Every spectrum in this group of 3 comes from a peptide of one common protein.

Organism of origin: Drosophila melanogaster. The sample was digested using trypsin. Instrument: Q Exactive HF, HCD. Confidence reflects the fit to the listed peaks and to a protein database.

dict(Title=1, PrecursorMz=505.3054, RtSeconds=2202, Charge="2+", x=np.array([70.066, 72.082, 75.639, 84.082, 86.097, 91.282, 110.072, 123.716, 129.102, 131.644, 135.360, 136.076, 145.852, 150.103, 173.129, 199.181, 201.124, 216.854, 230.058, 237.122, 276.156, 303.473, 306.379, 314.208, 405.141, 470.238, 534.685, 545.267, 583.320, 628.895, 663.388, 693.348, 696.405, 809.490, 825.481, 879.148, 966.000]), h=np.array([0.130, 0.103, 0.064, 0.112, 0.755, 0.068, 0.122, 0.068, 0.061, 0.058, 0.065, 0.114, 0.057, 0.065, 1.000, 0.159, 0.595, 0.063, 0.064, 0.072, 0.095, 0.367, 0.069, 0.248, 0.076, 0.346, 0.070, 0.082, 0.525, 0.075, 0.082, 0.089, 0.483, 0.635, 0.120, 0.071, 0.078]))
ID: SILLLGHEK (99%)
Marked peaks: 84.08 -> Imm-K-17 | 86.10 -> Imm-L/I | 110.07 -> Imm-H | 129.10 -> y1-18 | 173.13 -> a2 | 201.12 -> b2 | 276.16 -> y2 | 314.21 -> b3 | 470.24 -> y4 | 583.32 -> y5 | 696.41 -> y6 | 809.49 -> y7

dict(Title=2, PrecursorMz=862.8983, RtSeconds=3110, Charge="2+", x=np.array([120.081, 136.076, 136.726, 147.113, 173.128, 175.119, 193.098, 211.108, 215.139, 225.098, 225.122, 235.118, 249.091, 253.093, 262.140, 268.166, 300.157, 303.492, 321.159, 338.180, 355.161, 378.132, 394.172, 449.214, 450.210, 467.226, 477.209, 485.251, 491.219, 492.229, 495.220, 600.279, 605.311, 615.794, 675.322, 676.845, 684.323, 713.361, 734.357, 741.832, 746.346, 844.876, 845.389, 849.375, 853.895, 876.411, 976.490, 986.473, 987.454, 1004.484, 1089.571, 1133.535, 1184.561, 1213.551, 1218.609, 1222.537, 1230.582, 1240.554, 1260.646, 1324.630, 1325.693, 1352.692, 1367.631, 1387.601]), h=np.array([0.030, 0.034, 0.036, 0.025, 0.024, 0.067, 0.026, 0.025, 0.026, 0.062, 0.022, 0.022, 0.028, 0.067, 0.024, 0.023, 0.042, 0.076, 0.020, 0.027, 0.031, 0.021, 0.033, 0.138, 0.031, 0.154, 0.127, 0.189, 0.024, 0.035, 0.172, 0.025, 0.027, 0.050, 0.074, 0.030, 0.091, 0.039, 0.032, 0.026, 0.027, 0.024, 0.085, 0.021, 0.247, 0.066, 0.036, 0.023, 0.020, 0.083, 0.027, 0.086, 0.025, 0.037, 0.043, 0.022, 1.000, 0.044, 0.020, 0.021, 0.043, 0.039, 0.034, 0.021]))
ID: ELDHPEQYLDFYR (99%)
Marked peaks: 120.08 -> Imm-F | 136.08 -> Imm-Y | 175.12 -> y1 | 215.14 -> a2 | 225.10 -> int DH-28 | 225.12 -> b2-18 | 235.12 -> int HP | 253.09 -> int DH | 321.16 -> y2-17 | 338.18 -> y2 | 355.16 -> int PEQ | 467.23 -> a4 | 477.21 -> b4-18 | 485.25 -> y3 | 495.22 -> b4 | 600.28 -> y4 | 615.79 -> y9(2+) | 675.32 -> y10-18(2+) | 684.32 -> y10(2+) | 713.36 -> y5 | 741.83 -> y11(2+) | 849.38 -> b7 | 853.90 -> parent-18(2+) | 986.47 -> y7-18 | 987.45 -> y7-17 | 1004.48 -> y7 | 1133.54 -> y8 | 1213.55 -> y9-17 | 1222.54 -> b10-18 | 1230.58 -> y9 | 1240.55 -> b10 | 1367.63 -> y10

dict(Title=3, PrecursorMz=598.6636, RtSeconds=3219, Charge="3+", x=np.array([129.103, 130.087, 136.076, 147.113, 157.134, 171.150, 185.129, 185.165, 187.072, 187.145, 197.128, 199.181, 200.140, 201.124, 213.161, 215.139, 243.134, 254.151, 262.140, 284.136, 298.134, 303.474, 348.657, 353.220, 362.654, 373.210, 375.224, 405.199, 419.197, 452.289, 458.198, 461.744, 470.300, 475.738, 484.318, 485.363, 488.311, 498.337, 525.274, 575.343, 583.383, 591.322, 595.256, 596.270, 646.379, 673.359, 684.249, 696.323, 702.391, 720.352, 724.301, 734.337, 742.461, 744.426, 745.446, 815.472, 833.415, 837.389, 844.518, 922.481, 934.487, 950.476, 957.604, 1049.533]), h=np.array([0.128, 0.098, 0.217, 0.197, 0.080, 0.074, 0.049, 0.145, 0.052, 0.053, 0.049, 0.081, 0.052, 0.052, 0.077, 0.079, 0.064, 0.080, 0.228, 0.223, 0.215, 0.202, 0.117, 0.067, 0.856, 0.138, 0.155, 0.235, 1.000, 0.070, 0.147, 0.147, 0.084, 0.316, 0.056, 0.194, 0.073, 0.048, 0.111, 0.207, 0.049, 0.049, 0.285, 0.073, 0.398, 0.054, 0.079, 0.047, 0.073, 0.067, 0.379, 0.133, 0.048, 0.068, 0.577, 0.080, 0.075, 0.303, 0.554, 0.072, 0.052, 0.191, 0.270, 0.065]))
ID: ARDDHELIVVASLIDK (99%)
Marked peaks: 129.10 -> y1-18 | 130.09 -> y1-17 | 147.11 -> y1 | 185.17 -> int IV-28 | 201.12 -> int SL | 213.16 -> int IV | 215.14 -> int EL-28 | 243.13 -> int EL | 262.14 -> y2 | 298.13 -> b5(2+) | 362.65 -> b6(2+) | 375.22 -> y3 | 419.20 -> b7(2+) | 458.20 -> b4 | 470.30 -> y4-18 | 475.74 -> b8(2+) | 488.31 -> y4 | 525.27 -> b9(2+) | 575.34 -> y5 | 595.26 -> b5 | 646.38 -> y6 | 724.30 -> b6 | 745.45 -> y7 | 837.39 -> b7 | 844.52 -> y8 | 922.48 -> a8 | 950.48 -> b8 | 957.60 -> y9 | 1049.53 -> b9

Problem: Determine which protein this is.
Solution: LP02352p (Dmel\CG18596, Q9VD22).

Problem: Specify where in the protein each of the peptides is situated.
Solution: ELDHPEQYLDFYR (484-496), ARDDHELIVVASLIDK (980-995), SILLLGHEK (1083-1091).

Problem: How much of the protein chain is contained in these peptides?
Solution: A total of 38 of 1136 residues (3%).